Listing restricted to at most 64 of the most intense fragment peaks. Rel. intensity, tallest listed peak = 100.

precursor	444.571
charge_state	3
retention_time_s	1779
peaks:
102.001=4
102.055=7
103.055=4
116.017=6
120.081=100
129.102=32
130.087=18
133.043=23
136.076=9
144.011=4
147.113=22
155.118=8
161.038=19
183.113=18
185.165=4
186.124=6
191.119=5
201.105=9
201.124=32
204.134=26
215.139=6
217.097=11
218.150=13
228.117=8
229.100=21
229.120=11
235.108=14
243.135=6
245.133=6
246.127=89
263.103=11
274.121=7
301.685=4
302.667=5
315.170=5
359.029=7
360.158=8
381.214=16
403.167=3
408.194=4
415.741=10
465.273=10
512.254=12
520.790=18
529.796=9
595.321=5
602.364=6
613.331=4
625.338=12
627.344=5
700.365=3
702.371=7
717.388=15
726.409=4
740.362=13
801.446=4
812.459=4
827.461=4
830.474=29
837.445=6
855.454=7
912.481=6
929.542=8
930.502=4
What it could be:
1. C(cam)IEVLDRIEGK (confident)
Elemental formula: C56H98N16O19S
Theoretical neutral mass: 1330.6915 Da
Protein match: Heat shock protein 60 (EmuJ_001190900, A0A068XUP7)
Location: 443-453
Organism: Echinococcus multilocularis
Precursor neutral mass: 1330.691 Da
Order not fixed by the main ion series: C1-I2, R7-E9
Fragment matches: Imm-E at 102.06 | y1-H2O at 129.10 | y1-NH3 at 130.09 | a1 at 133.04 | y1 at 147.11 | y2-H2O at 186.12 | y2 at 204.13 | a2 at 246.13 | b2 at 274.12 | y5++ at 301.69 | y3-H2O at 315.17 | b3 at 403.17 | y7++ at 415.74 | y8++ at 465.27 | y9-H2O++ at 520.79 | y9++ at 529.80 | y5 at 602.36 | y6-NH3 at 700.37 | y6 at 717.39 | y7-H2O at 812.46 | y7 at 830.47 | y8 at 929.54

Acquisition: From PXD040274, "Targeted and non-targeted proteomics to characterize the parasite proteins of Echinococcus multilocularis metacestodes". The specimen is from Echinococcus multilocularis. Proteolysis: trypsin. Fragmentation type: HCD.